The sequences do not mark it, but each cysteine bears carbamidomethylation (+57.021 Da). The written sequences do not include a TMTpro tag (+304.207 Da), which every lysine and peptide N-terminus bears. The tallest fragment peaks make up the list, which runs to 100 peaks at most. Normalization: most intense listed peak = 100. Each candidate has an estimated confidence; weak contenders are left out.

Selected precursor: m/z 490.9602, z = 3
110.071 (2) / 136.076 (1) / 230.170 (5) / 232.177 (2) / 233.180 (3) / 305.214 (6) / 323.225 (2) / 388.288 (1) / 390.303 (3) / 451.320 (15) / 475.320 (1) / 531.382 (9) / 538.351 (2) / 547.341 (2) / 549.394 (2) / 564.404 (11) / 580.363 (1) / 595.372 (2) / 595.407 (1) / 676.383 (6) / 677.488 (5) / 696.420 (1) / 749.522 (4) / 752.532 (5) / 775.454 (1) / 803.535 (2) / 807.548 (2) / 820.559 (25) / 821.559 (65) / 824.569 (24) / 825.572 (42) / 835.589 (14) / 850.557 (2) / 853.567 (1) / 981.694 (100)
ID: LEEVTGSK 90%
Elemental formula: C52[13C]14H113N11[15N]4O21 | Calculated monoisotopic mass: 1469.8587 Da | Mass error: +0.1 ppm | Explained intensity: 10% | Source protein: 2-(3-amino-3-carboxypropyl)histidine synthase subunit 2 (Dph2, Q568Y2) | Residues: 69-76 | Organism: Rattus norvegicus | Order taken from the database: L1-E2
Labelled peaks: 305.214: whole tag; 390.303: a1; 451.320: y1; 538.351: y2; 547.341: b2; 595.372: y3; 676.383: b3; 696.420: y4; 775.454: b4

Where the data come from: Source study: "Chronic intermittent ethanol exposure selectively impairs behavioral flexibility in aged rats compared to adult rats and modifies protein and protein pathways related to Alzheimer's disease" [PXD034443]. The sample under study is from Rattus norvegicus. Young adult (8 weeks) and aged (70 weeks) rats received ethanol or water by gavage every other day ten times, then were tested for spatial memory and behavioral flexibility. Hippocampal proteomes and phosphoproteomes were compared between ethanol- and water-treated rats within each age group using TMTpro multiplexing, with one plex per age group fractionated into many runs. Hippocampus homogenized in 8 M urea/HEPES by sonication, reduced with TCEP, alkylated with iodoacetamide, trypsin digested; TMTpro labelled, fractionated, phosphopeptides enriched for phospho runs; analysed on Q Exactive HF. Experimental condition: material: hippocampus; time: aged (70 weeks old at start); tmt mix: ethanol gavage and water gavage rats; fraction: 1. Digestion was done with trypsin. Which instrument? Q Exactive HF.